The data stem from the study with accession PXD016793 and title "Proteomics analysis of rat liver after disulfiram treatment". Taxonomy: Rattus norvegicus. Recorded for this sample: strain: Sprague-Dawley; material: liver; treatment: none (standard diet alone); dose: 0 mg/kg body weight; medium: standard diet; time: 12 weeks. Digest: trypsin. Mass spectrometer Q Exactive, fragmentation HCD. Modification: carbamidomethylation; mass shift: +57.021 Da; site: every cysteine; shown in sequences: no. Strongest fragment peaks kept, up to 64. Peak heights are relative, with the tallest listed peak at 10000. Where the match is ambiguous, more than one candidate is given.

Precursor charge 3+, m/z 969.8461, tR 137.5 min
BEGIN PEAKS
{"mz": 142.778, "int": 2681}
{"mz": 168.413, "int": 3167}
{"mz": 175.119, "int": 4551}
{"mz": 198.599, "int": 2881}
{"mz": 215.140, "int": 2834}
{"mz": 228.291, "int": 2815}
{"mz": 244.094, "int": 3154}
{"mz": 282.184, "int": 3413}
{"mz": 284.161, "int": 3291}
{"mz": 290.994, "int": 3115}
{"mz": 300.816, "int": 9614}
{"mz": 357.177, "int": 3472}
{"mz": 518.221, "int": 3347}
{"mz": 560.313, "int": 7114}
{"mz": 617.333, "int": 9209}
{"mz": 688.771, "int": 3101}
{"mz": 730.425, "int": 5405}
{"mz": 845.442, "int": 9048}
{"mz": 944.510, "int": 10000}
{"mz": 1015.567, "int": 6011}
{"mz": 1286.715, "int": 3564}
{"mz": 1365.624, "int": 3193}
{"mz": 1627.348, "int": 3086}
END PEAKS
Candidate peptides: {"ENISQDIDHILETLSALAVDLGGTNLR": "90%"}
Mods: none
Monoisotopic mass: 2906.4985 Da
Intensity explained: 63%
Bonds covered: 10 of 26
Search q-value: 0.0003
Peak annotations:
* 175.12 = y(1)
* 560.31 = y(5)
* 617.33 = y(6)
* 730.43 = y(7)
* 845.44 = y(8)
* 944.51 = y(9)
* 1015.57 = y(10)
* 1286.72 = y(13)
* 244.09 = b(2)
* 357.18 = b(3)
* 518.22 = b(9)-NH3 2+
* 215.14 = int(TL)